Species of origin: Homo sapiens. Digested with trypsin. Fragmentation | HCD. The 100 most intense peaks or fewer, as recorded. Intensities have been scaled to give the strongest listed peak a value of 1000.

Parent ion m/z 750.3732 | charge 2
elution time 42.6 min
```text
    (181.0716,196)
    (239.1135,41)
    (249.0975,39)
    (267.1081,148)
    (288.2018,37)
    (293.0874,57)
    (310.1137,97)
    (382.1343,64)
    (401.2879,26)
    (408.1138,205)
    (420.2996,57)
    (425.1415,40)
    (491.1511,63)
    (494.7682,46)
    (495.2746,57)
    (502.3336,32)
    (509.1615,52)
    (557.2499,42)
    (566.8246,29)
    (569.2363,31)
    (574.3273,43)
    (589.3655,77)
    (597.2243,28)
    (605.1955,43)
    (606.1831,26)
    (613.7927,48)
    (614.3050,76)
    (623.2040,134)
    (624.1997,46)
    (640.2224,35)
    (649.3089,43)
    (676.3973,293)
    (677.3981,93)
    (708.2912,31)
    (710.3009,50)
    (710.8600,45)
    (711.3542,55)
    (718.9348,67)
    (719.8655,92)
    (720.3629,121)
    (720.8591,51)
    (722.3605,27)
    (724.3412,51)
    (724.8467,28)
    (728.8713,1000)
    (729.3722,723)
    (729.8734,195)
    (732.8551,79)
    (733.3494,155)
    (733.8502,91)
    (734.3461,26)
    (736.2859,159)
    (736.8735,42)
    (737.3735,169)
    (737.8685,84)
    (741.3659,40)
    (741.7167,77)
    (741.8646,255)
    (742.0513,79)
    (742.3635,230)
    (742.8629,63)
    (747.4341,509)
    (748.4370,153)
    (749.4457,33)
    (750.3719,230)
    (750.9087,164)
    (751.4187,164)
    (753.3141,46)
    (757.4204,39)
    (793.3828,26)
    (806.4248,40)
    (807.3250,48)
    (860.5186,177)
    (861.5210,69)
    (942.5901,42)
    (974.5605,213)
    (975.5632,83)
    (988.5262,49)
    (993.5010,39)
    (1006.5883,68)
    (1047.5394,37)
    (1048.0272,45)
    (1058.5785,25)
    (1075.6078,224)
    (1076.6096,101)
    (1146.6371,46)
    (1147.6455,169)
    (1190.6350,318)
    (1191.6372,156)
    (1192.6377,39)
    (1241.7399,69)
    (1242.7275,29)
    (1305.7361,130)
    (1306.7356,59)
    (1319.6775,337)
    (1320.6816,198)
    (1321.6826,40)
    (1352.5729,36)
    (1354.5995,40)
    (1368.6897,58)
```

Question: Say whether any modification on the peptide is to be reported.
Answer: Yes - carbamylation on the N-terminus.

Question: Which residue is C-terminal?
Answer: Arginine, i.e. R.

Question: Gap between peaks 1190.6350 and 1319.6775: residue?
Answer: The observed gap, 129.0425, agrees with the residue mass of glutamate (E), 129.0426.

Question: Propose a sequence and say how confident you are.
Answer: [Carbamyl]-HEDTNLASSTLLR (prob. 90%); else [Carbamyl]-HEDTNLASSTIIR (prob. 10%)
Mass alone cannot separate the I and L versions.

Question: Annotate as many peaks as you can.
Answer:
- 747.4341: y7
- 1319.6775: y12
- 1190.6350: y11
- 676.3973: y6
- 741.8646: p-17^2
- 750.3719: p^2
- 742.3635: p-17^2 M+1
- 1075.6078: y10
- 974.5605: y9
- 1320.6816: y12 M+1
- 181.0716: b1
- 860.5186: y8
- 736.2859: b6-17
- 1191.6372: y11 M+1
- 748.4370: y7 M+1
- 623.2040: b5-17
- 1076.6096: y10 M+1
- 310.1137: b2
- 677.3981: y6 M+1
- 975.5632: y9 M+1
- 589.3655: y5
- 861.5210: y8 M+1
- 742.8629: p-17^2 M+2
- 807.3250: b7-17
- 753.3141: b6
- 1321.6826: y12 M+2
- 741.3659: p-18^2
- 425.1415: b3
- 1192.6377: y11 M+2
- 288.2018: y2
- 749.4457: y7 M+2
- 502.3336: y4
- 401.2879: y3
- 1058.5785: y10-17

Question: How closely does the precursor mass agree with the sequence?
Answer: Since the calculated m/z is 750.3761, the error works out to -3.8 ppm.

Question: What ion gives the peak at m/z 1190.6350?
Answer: The peak at m/z 1190.6350 is assigned to y11, which represents the last 11 residues (DTNLASSTLLR), charge 1+.

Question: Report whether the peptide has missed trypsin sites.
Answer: None were missed.

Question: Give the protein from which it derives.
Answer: Beta-arrestin-1 (ARRB1, P49407), residues 295 to 307 (other genes whose proteins hold it: 1).